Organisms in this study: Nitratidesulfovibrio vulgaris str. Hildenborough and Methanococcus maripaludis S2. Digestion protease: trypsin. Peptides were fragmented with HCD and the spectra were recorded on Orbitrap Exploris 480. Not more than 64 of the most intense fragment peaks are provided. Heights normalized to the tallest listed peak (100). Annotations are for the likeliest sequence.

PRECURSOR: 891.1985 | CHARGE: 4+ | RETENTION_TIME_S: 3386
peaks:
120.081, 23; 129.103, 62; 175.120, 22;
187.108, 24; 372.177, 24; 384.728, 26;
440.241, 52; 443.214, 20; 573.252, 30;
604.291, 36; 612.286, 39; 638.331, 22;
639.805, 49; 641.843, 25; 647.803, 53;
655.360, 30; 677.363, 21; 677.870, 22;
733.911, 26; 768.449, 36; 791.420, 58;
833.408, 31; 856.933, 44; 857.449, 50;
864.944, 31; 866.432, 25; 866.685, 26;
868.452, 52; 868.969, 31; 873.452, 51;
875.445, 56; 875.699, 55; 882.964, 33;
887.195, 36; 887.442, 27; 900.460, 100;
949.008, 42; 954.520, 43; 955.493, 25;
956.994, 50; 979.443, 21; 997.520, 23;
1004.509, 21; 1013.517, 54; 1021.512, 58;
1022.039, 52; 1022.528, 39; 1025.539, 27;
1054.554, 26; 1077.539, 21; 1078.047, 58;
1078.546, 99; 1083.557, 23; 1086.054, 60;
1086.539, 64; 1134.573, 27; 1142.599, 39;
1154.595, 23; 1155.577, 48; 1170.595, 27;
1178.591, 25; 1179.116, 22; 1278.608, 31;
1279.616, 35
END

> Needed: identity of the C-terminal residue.
Arginine (R)

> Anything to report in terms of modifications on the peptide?
Yes. Mods: oxidation on M18.

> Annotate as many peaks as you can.
y1 175.120
y4 440.241
y6 655.360
y7 768.449
y7 2+ 384.728
y9 954.520
y10 1025.539
y11 1154.595
y12 2+ 641.843
y13 2+ 677.363
y14 2+ 733.911
y15 2+ 791.420
y16 2+ 864.944
y17 2+ 900.460
y18 2+ 956.994
y18 3+ 638.331
y19 2+ 1021.512
y20 2+ 1086.054
y21 2+ 1142.599
b2 187.108
b6 573.252
b9 979.443
b11 2+ 604.291
b12 1278.608
b12 2+ 639.805
y8-NH3 866.432
y20-NH3 2+ 1077.539
int. LEE 372.177
int. EALE 443.214
Imm-F 120.081
y13 2+ isotope 677.870
b12 isotope 1279.616

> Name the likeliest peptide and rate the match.
VSEDAAKMFVEALEEIAM[Oxidation]DIAKEAADLSKHAGR (0.98)

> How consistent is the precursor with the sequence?
That is an error of +4.4 ppm, since the calculated m/z is 891.1945.

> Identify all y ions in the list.
y1, y4, y6, y7, y9, y10, y11, y12, y13, y14, y15, y16, y17, y18, y19, y20 and y21.